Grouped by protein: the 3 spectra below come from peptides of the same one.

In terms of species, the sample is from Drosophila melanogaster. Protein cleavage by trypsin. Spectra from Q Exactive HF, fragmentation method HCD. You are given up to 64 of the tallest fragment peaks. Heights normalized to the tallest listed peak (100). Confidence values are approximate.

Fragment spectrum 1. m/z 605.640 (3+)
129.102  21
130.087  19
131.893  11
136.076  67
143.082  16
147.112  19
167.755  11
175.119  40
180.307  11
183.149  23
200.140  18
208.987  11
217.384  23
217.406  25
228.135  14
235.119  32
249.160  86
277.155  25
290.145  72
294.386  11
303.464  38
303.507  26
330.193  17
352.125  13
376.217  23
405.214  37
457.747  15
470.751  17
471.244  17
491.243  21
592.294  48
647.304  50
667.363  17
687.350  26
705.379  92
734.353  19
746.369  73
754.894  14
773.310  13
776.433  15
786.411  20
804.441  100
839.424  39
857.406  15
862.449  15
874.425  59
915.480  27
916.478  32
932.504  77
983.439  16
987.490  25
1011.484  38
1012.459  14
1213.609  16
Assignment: HPLVEEVHQVEIDDR (0.99)
Labelled peaks: 175.119: y1+, 235.119: b2+, 290.145: y2+, 330.193: b3-H2O+, 471.244: b8++, 647.304: y5+, 667.363: int. PLVEEV, 687.350: b6-H2O+, 734.353: y12++, 746.369: y6+, 786.411: b7-H2O+, 839.424: y14++, 857.406: y7-NH3+, 874.425: y7+, 1011.484: y8+

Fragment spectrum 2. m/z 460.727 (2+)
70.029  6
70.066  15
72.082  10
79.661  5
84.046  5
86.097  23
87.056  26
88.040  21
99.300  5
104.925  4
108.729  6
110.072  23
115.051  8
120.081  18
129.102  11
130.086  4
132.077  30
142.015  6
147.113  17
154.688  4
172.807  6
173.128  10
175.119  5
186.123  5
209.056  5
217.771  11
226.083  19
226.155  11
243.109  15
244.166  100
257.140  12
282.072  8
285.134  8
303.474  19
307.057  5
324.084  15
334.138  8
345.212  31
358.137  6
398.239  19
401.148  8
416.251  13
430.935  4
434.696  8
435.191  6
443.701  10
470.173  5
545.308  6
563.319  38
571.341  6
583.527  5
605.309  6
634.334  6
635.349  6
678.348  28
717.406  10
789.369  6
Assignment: NQDFATPK (0.99)
Labelled peaks: 70.066: immonium P, 84.046: immonium Q-NH3, 87.056: a1+, 88.040: immonium D, 120.081: immonium F, 129.102: y1-H2O+, 130.086: y1-NH3+, 147.113: y1+, 226.083: b2-NH3+, 226.155: y2-H2O+, 243.109: b2+, 244.166: y2+, 334.138: int. DFA, 345.212: y3+, 358.137: b3+, 398.239: y4-H2O+, 416.251: y4+, 435.191: int. DFAT, 545.308: y5-H2O+, 563.319: y5+, 678.348: y6+

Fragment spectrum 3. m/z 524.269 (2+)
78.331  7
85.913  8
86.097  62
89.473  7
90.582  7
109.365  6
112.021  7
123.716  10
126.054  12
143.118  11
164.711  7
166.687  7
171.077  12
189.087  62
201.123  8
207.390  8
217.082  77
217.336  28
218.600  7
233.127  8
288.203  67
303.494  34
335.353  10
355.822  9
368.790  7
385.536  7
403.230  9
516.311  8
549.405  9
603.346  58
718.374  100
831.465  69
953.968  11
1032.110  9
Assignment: SEIDSIDLR (0.99)
Labelled peaks: 86.097: immonium L/I, 189.087: a2+, 201.123: int. SI, 217.082: b2+, 288.203: y2+, 403.230: y3+, 516.311: y4+, 603.346: y5+, 718.374: y6+, 831.465: y7+

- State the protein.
  RE01362p (SpdS, Q86P04).

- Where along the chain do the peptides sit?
  HPLVEEVHQVEIDDR (115-129), NQDFATPK (257-264), SEIDSIDLR (268-276).

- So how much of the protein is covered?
  Out of 299 residues, 32; that is 11%.